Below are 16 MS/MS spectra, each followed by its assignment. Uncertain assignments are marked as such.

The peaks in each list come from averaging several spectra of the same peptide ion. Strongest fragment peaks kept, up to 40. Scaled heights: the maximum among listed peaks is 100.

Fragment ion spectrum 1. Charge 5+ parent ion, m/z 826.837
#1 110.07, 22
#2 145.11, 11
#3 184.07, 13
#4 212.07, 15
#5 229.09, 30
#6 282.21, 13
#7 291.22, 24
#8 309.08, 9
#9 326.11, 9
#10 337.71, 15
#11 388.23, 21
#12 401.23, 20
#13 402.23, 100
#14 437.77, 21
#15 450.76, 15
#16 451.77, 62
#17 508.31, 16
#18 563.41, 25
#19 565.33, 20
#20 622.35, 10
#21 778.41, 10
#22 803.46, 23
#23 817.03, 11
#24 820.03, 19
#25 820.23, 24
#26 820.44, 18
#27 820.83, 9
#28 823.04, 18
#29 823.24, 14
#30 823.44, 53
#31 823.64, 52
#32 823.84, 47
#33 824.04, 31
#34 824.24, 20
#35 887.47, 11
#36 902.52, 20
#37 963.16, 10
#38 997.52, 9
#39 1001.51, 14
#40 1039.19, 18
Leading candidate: (itraq4)-K(itraq4)QEEVINNNNNNVENK(itraq4)K(itraq4)EEENHNNDK(itraq4)K(itraq4)
Confidence: very likely, 90%
Mods: an iTRAQ 4-plex tag on the N-terminus, an iTRAQ 4-plex tag on K1, an iTRAQ 4-plex tag on K16, an iTRAQ 4-plex tag on K17, an iTRAQ 4-plex tag on K26 and an iTRAQ 4-plex tag on K27; Formula: C155[13C]18H285N51[15N]6O59; Backbone bonds with an ion: 8 of 26; Residues the ladder does not order: K1-E3, N9-D25
Peak identities:
- y1, 291.22
- y2, 563.41
- y2++, 282.21
- y19+++, 963.16
- y21+++, 1039.19
- b3++, 337.71
- b4, 803.46
- b4++, 402.23
- b5, 902.52
- b5++, 451.77
- b6++, 508.31
- b7++, 565.33
- b8++, 622.35
- y4-NH3++, 388.23
- parent-H2O^5, 823.24
- parent-NH3^5, 823.44
- NN internal, 229.09
- imm(H), 110.07
- whole tag, 145.11
- parent-NH3^5 isotope, 823.64
- parent-NH3^5 2nd isotope, 823.84
- parent-NH3^5 3rd isotope, 824.04

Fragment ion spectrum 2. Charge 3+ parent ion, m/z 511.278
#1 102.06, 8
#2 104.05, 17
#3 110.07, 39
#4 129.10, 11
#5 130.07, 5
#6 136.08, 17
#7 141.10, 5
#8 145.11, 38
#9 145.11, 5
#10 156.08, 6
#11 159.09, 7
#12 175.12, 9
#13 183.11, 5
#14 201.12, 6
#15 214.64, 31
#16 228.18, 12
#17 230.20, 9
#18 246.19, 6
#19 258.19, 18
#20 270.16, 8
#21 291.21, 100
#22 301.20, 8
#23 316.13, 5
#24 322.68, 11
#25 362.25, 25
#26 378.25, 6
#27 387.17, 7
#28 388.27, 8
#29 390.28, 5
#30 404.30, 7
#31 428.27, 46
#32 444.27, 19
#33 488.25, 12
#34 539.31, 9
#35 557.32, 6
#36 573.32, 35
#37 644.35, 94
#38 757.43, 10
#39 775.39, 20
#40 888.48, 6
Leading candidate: (itraq4)-LWEAMLSEHK(itraq4)
Confidence: near certain, 99%
Mods: an iTRAQ 4-plex tag on the N-terminus and an iTRAQ 4-plex tag on K10; Formula: C64[13C]6H110N16[15N]2O18S; Backbone bonds with an ion: 9 of 9; Residues the ladder does not order: none
Peak identities:
- y1, 291.21
- y2, 428.27
- y2++, 214.64
- y3, 557.32
- y4++, 322.68
- y5, 757.43
- b1, 258.19
- b2, 444.27
- b3, 573.32
- b4, 644.35
- b5, 775.39
- b6, 888.48
- y3-H2O, 539.31
- y3-H2O++, 270.16
- a1, 230.20
- LS-H2O internal, 183.11
- LS internal, 201.12
- WE internal, 316.13
- WEA internal, 387.17
- imm(E), 102.06
- imm(M), 104.05
- imm(H), 110.07
- imm(W), 159.09
- whole tag, 145.11

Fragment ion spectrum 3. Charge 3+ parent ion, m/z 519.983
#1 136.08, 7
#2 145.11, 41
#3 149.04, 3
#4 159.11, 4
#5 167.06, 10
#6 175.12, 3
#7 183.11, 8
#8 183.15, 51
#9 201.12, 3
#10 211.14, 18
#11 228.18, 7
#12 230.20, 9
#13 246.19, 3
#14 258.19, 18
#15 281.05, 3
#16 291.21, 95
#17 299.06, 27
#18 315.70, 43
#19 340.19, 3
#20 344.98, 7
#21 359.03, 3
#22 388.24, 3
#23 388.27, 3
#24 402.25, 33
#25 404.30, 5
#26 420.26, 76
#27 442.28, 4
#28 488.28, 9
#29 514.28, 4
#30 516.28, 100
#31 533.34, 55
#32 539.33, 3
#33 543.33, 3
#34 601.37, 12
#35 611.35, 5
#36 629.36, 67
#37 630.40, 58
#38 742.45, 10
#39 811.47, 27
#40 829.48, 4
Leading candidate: (itraq4)-IEELLSVPLEK(itraq4)
Confidence: near certain, 99%
Mods: an iTRAQ 4-plex tag on the N-terminus and an iTRAQ 4-plex tag on K11; Formula: C66[13C]6H124N14[15N]2O21; Backbone bonds with an ion: 9 of 10; Residues the ladder does not order: none
Peak identities:
- y1, 291.21
- y2, 420.26
- y3, 533.34
- y4, 630.40
- y4++, 315.70
- b1, 258.19
- b3, 516.28
- b4, 629.36
- b5, 742.45
- b6, 829.48
- y2-H2O, 402.25
- b4-H2O, 611.35
- b6-H2O, 811.47
- a1, 230.20
- a3, 488.28
- a4, 601.37
- LS-H2O internal, 183.11
- PL-CO internal, 183.15
- LS internal, 201.12
- PL internal, 211.14
- PLE internal, 340.19
- whole tag, 145.11

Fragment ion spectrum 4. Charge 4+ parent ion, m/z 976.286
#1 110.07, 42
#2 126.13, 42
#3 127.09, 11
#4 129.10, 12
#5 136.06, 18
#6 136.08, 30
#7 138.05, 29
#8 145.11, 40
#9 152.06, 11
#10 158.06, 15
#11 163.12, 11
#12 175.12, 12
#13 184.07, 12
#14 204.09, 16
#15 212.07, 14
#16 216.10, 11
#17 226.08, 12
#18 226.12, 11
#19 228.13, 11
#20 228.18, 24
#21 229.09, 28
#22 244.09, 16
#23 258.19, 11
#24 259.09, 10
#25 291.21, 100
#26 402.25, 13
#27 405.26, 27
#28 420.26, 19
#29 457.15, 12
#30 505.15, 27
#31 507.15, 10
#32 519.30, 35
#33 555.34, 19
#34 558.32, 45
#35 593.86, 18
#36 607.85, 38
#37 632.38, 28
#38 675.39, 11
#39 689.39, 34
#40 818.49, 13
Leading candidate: (itraq4)-IINDK(itraq4)ENVYIPNK(itraq4)APSNINQGNNTSVINNK(itraq4)
Confidence: very likely, 90%
Mods: an iTRAQ 4-plex tag on the N-terminus, an iTRAQ 4-plex tag on K5, an iTRAQ 4-plex tag on K13 and an iTRAQ 4-plex tag on K30; Formula: C158[13C]12H281N47[15N]4O53; Backbone bonds with an ion: 9 of 29; Residues the ladder does not order: I2-N7, I10-T24, S25-V26
Peak identities:
- y1, 291.21
- y2, 405.26
- y3, 519.30
- y4, 632.38
- y6, 818.49
- b1, 258.19
- b7++, 558.32
- b8++, 607.85
- b9++, 689.39
- NT internal, 216.10
- EN-H2O internal, 226.08
- IN internal, 228.13
- NN internal, 229.09
- EN internal, 244.09
- K(itraq4)E internal, 402.25
- PNK(itraq4)A internal, 555.34
- imm(Y), 136.08
- whole tag, 145.11

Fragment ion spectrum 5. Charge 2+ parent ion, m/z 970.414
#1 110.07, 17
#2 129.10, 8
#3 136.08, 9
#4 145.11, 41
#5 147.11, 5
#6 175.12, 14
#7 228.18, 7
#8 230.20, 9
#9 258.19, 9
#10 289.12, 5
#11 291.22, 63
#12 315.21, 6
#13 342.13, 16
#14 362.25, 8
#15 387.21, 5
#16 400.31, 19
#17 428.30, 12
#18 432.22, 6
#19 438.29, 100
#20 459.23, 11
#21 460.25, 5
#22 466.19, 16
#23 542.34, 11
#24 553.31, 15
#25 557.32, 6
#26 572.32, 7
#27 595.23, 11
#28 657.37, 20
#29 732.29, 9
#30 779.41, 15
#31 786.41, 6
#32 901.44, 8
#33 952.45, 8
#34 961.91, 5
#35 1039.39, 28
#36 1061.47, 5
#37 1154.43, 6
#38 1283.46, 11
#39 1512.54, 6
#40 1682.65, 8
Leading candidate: (itraq4)-IGLNDEDC(cam)FHEMC(cam)R
Confidence: near certain, 99%
Mods: an iTRAQ 4-plex tag on the N-terminus, carbamidomethylation on C8 and carbamidomethylation on C13; Formula: C76[13C]3H122N23[15N]O27S3; Backbone bonds with an ion: 12 of 13; Residues the ladder does not order: M12-C13
Peak identities:
- y1, 175.12
- y3, 466.19
- y4, 595.23
- y5, 732.29
- y7, 1039.39
- y8, 1154.43
- y9, 1283.46
- y11, 1512.54
- y13, 1682.65
- b1, 258.19
- b2, 315.21
- b3, 428.30
- b4, 542.34
- b5, 657.37
- b6, 786.41
- b7, 901.44
- b8, 1061.47
- a1, 230.20
- a3, 400.31
- parent-NH3++, 961.91
- imm(H), 110.07
- whole tag, 145.11

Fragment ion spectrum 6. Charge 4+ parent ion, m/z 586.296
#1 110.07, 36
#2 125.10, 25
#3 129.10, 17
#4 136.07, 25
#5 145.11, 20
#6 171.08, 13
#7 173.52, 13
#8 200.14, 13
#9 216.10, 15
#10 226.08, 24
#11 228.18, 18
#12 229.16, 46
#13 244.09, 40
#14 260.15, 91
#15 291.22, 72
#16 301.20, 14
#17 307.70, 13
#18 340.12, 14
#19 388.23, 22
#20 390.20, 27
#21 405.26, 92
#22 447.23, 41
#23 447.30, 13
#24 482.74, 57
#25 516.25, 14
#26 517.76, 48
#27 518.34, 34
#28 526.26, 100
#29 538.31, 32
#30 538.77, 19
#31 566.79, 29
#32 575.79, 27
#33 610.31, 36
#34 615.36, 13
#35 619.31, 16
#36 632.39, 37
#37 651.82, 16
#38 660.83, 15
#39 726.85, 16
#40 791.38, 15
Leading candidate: (itraq4)-K(itraq4)C(cam)SDNASVSTNEENLNK(itraq4)
Confidence: near certain, 99%
Mods: an iTRAQ 4-plex tag on the N-terminus, an iTRAQ 4-plex tag on K1, carbamidomethylation on C2 and an iTRAQ 4-plex tag on K17; Formula: C86[13C]9H160N27[15N]3O36S; Backbone bonds with an ion: 11 of 16; Residues the ladder does not order: K1-D4, T10-E12
Peak identities:
- y1, 291.22
- y2, 405.26
- y3, 518.34
- y4, 632.39
- b4++, 390.20
- b5++, 447.23
- b6++, 482.74
- b7++, 526.26
- b8++, 575.79
- b9++, 619.31
- b12++, 791.38
- y2-NH3, 388.23
- y4-NH3, 615.36
- b8-H2O++, 566.79
- b9-H2O++, 610.31
- b10-H2O++, 660.83
- TN internal, 216.10
- NE-H2O internal, 226.08
- NE internal, 244.09
- whole tag, 145.11

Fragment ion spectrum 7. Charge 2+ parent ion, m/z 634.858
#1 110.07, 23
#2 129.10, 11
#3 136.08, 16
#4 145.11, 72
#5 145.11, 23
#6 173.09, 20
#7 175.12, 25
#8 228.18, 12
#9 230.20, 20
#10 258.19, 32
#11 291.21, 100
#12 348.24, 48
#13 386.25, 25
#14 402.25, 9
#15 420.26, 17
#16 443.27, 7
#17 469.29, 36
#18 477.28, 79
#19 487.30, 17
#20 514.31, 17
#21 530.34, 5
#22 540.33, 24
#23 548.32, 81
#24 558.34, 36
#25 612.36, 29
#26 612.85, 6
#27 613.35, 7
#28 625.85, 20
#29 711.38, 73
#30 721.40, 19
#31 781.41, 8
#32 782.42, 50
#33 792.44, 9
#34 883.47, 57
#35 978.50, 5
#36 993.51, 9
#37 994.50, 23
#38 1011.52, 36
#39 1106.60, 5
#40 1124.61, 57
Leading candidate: (itraq4)-LQTAYAGEK(itraq4)
Confidence: near certain, 99%
Mods: an iTRAQ 4-plex tag on the N-terminus and an iTRAQ 4-plex tag on K9; Formula: C51[13C]6H93N13[15N]2O17; Backbone bonds with an ion: 8 of 8; Residues the ladder does not order: none
Peak identities:
- y1, 291.21
- y2, 420.26
- y3, 477.28
- y4, 548.32
- y5, 711.38
- y6, 782.42
- y7, 883.47
- y8, 1011.52
- b1, 258.19
- b2, 386.25
- b3, 487.30
- b4, 558.34
- b5, 721.40
- b6, 792.44
- b8, 978.50
- y2-H2O, 402.25
- y8-H2O, 993.51
- y8-NH3, 994.50
- b3-H2O, 469.29
- b4-H2O, 540.33
- a1, 230.20
- a4, 530.34
- parent-H2O++, 625.85
- TA internal, 173.09
- imm(Y), 136.08
- whole tag, 145.11

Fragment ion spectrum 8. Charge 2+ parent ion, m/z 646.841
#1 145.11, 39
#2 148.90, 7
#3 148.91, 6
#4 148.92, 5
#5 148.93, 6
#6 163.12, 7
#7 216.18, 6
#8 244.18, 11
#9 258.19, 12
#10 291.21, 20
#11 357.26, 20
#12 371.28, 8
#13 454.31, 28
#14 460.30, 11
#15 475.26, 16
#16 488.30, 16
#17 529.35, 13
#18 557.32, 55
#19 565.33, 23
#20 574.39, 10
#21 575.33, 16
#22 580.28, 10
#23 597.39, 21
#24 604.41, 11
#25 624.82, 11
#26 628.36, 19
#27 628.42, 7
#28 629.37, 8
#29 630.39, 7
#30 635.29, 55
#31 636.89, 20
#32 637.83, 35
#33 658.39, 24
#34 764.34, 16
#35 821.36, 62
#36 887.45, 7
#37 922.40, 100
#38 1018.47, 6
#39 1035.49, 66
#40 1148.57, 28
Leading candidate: (itraq4)-LLTGEC(cam)SVNR
Confidence: near certain, 99%
Mods: an iTRAQ 4-plex tag on the N-terminus and carbamidomethylation on C6; Formula: C50[13C]3H93N16[15N]O18S; Backbone bonds with an ion: 6 of 9; Residues the ladder does not order: S7-R10
Peak identities:
- y4, 475.26
- y5, 635.29
- y6, 764.34
- y7, 821.36
- y8, 922.40
- y9, 1035.49
- b1, 258.19
- b2, 371.28
- b4, 529.35
- b5, 658.39
- y9-NH3, 1018.47
- b3-H2O, 454.31
- b7-H2O, 887.45
- a5, 630.39
- parent-H2O++, 637.83
- whole tag, 145.11

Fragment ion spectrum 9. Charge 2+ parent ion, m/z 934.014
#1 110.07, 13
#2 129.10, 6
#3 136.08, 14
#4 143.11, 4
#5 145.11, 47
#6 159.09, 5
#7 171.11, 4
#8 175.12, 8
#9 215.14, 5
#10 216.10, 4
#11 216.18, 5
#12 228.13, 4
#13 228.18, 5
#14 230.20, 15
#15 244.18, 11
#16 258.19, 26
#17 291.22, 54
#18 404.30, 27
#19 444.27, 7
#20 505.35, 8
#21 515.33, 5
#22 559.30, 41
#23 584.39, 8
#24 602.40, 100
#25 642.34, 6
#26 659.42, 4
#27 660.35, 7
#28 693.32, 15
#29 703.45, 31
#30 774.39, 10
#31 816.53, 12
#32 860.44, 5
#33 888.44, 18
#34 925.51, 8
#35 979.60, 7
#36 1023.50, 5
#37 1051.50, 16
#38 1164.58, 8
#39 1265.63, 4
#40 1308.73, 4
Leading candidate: (itraq4)-IWDTNNYLTPTLK(itraq4)
Confidence: near certain, 99%
Mods: an iTRAQ 4-plex tag on the N-terminus and an iTRAQ 4-plex tag on K13; Formula: C81[13C]6H135N19[15N]2O24; Backbone bonds with an ion: 12 of 12; Residues the ladder does not order: none
Peak identities:
- y1, 291.22
- y2, 404.30
- y3, 505.35
- y4, 602.40
- y5, 703.45
- y6, 816.53
- y7, 979.60
- y10, 1308.73
- b1, 258.19
- b2, 444.27
- b3, 559.30
- b4, 660.35
- b5, 774.39
- b6, 888.44
- b7, 1051.50
- b8, 1164.58
- b9, 1265.63
- y4-H2O, 584.39
- b4-H2O, 642.34
- a1, 230.20
- a6, 860.44
- a7, 1023.50
- parent-NH3++, 925.51
- LT internal, 215.14
- TN internal, 216.10
- imm(Y), 136.08
- imm(W), 159.09
- whole tag, 145.11

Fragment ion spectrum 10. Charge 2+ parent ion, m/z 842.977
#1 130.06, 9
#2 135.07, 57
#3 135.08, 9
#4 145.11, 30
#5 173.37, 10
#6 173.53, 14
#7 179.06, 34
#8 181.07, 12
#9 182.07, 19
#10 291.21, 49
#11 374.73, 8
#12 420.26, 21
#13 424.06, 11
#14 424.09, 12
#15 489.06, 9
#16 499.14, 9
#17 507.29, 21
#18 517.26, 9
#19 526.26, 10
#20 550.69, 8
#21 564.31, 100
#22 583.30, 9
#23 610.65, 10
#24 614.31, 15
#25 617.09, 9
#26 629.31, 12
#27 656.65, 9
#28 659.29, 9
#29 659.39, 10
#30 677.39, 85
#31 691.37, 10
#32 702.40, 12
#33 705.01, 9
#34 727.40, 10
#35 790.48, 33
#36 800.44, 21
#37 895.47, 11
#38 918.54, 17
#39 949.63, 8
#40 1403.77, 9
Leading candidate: (itraq4)-HPSSTLQILGSEK(itraq4)
Confidence: near certain, 99%
Mods: an iTRAQ 4-plex tag on the N-terminus and an iTRAQ 4-plex tag on K13; Formula: C68[13C]6H125N19[15N]2O23; Backbone bonds with an ion: 8 of 12; Residues the ladder does not order: P2-L6
Peak identities:
- y1, 291.21
- y2, 420.26
- y3, 507.29
- y4, 564.31
- y5, 677.39
- y6, 790.48
- y7, 918.54
- y12++, 702.40
- b7, 895.47
- PSSTLQ internal, 614.31
- whole tag, 145.11

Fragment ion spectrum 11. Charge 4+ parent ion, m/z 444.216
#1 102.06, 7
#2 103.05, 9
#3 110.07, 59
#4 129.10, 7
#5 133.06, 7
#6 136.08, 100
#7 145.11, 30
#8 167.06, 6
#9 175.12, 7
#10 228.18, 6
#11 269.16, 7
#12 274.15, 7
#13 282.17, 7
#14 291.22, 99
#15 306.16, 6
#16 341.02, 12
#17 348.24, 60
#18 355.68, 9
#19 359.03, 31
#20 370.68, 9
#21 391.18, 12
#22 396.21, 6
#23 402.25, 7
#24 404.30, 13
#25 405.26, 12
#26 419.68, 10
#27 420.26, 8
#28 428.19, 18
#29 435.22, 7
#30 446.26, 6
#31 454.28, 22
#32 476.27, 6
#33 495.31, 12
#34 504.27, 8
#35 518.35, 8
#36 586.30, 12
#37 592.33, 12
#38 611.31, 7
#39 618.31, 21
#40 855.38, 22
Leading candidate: (itraq4)-HNTNEDYFNFGK(itraq4)
Confidence: near certain, 99%
Mods: an iTRAQ 4-plex tag on the N-terminus and an iTRAQ 4-plex tag on K12; Formula: C74[13C]6H112N20[15N]2O24; Backbone bonds with an ion: 8 of 11; Residues the ladder does not order: T3-N4, Y7-N9
Peak identities:
- y1, 291.22
- y2, 348.24
- y3, 495.31
- b1, 282.17
- b2, 396.21
- b4, 611.31
- b4++, 306.16
- b5++, 370.68
- b6, 855.38
- b6++, 428.19
- y4-NH3, 592.33
- b6-NH3++, 419.68
- imm(E), 102.06
- imm(H), 110.07
- imm(Y), 136.08
- whole tag, 145.11

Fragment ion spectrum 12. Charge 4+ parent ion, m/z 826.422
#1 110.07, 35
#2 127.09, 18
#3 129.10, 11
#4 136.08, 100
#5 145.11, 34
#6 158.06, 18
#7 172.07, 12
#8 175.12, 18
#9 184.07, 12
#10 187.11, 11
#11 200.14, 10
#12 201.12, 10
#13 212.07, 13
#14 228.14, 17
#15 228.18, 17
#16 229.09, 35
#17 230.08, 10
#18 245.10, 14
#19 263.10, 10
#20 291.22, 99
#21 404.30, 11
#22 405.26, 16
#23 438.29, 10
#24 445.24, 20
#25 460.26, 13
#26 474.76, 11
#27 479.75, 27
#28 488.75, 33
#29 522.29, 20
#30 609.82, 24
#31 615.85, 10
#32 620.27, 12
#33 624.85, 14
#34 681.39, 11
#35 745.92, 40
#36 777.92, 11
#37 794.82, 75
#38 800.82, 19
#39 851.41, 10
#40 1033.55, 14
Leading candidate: (itraq4)-K(itraq4)DENNSIEYYLFDVESYNNNK(itraq4)K(itraq4)
Confidence: toss-up, 60%
Alternatives: none of these (toss-up, 40%)
Peak identities:
- y1, 291.22
- b5++, 445.24
- b6++, 488.75
- b8++, 609.82
- b6-H2O++, 479.75
- imm(Y), 136.08
- whole tag, 145.11

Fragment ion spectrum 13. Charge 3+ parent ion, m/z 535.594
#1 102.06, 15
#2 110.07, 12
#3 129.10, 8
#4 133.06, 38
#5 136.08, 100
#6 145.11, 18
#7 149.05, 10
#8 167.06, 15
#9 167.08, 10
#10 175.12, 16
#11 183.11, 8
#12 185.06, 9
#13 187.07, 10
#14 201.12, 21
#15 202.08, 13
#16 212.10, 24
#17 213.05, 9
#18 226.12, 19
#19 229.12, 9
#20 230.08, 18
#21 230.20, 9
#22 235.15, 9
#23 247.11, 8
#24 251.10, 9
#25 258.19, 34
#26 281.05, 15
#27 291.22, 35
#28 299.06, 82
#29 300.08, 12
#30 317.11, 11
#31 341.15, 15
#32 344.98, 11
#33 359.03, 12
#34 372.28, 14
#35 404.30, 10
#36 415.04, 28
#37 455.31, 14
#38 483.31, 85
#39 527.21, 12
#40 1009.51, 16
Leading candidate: (itraq4)-LPQPNEGEVYSNN
Confidence: very likely, 90%
Mods: an iTRAQ 4-plex tag on the N-terminus; Formula: C66[13C]3H105N18[15N]O25; Backbone bonds with an ion: 5 of 12; Residues the ladder does not order: P2-Q3, P4-E8, V9-S11
Peak identities:
- y1, 133.06
- y2, 247.11
- b1, 258.19
- b3, 483.31
- b8, 1009.51
- y2-NH3, 230.08
- y3-NH3, 317.11
- a1, 230.20
- a3, 455.31
- EG internal, 187.07
- EV-CO internal, 201.12
- SN internal, 202.08
- PN internal, 212.10
- PQ internal, 226.12
- EV internal, 229.12
- YS internal, 251.10
- PNE internal, 341.15
- PNEGE internal, 527.21
- imm(E), 102.06
- imm(Y), 136.08
- whole tag, 145.11

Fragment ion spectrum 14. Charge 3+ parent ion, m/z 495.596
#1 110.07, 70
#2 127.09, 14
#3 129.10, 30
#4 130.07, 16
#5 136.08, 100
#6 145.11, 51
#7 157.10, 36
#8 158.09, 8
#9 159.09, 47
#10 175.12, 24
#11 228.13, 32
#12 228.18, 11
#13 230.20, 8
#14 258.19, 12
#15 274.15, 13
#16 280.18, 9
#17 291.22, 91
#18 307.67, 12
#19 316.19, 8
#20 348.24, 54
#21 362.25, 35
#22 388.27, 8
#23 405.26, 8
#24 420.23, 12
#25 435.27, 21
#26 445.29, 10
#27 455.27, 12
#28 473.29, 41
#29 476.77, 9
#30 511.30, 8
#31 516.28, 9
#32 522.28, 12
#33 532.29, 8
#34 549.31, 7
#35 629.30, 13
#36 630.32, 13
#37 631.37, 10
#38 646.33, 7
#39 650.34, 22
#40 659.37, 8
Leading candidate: (itraq4)-ISQWYNNSGK(itraq4)
Confidence: near certain, 99%
Mods: an iTRAQ 4-plex tag on the N-terminus and an iTRAQ 4-plex tag on K10; Formula: C61[13C]6H101N17[15N]2O19; Backbone bonds with an ion: 7 of 9; Residues the ladder does not order: S2-Q3, Y5-N6
Peak identities:
- y1, 291.22
- y2, 348.24
- y3, 435.27
- y4, 549.31
- b1, 258.19
- b3, 473.29
- b4, 659.37
- y4-NH3, 532.29
- y5-NH3, 646.33
- b3-H2O, 455.27
- a1, 230.20
- a3, 445.29
- a4, 631.37
- imm(Y), 136.08
- imm(W), 159.09
- whole tag, 145.11

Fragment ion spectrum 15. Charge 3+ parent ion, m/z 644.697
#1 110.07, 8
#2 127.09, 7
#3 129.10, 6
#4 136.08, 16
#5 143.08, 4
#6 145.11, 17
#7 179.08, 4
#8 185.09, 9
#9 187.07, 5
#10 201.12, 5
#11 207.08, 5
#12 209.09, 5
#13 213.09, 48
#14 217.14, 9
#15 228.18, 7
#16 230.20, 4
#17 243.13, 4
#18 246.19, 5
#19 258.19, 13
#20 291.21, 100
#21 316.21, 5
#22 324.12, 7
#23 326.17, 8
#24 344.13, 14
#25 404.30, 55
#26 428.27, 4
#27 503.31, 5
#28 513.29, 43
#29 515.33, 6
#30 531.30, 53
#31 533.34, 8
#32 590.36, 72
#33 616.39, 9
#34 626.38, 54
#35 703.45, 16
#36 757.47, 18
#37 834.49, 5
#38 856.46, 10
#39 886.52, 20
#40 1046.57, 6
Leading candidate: (itraq4)-LWSIIEPDMIGEIK(itraq4)
Confidence: near certain, 99%
Mods: an iTRAQ 4-plex tag on the N-terminus and an iTRAQ 4-plex tag on K14; Formula: C84[13C]6H146N18[15N]2O24S; Backbone bonds with an ion: 10 of 13; Residues the ladder does not order: W2-S3, P7-D8
Peak identities:
- y1, 291.21
- y2, 404.30
- y3, 533.34
- y4, 590.36
- y5, 703.45
- y6, 834.49
- y8, 1046.57
- b1, 258.19
- b3, 531.30
- b5, 757.47
- b6, 886.52
- y3-H2O, 515.33
- b3-H2O, 513.29
- b4-H2O, 626.38
- a1, 230.20
- a3, 503.31
- PD-CO internal, 185.09
- GE internal, 187.07
- SI internal, 201.12
- PD internal, 213.09
- IE internal, 243.13
- PDM internal, 344.13
- whole tag, 145.11

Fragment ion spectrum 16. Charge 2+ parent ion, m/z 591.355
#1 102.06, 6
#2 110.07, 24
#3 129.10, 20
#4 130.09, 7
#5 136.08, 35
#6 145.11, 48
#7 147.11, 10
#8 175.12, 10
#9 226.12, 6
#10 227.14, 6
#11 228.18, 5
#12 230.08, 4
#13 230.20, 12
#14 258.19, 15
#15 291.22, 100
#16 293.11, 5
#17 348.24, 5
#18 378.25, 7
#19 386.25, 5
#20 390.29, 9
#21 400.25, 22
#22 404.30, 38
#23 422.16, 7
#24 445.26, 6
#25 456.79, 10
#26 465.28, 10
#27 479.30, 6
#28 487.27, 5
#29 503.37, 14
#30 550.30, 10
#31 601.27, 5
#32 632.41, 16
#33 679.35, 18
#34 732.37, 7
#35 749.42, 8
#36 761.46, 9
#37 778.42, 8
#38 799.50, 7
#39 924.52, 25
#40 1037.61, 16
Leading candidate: (itraq4)-IYEEVIK(itraq4)
Confidence: near certain, 99%
Mods: an iTRAQ 4-plex tag on the N-terminus and an iTRAQ 4-plex tag on K7; Formula: C50[13C]6H92N10[15N]2O15; Backbone bonds with an ion: 6 of 6; Residues the ladder does not order: none
Peak identities:
- y1, 291.22
- y2, 404.30
- y3, 503.37
- y4, 632.41
- y5, 761.46
- y6, 924.52
- b1, 258.19
- b3, 550.30
- b4, 679.35
- b5, 778.42
- a1, 230.20
- YE internal, 293.11
- YEE internal, 422.16
- imm(E), 102.06
- imm(Y), 136.08
- whole tag, 145.11

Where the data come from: The sample under study is from Plasmodium falciparum. Dissociation method: HCD.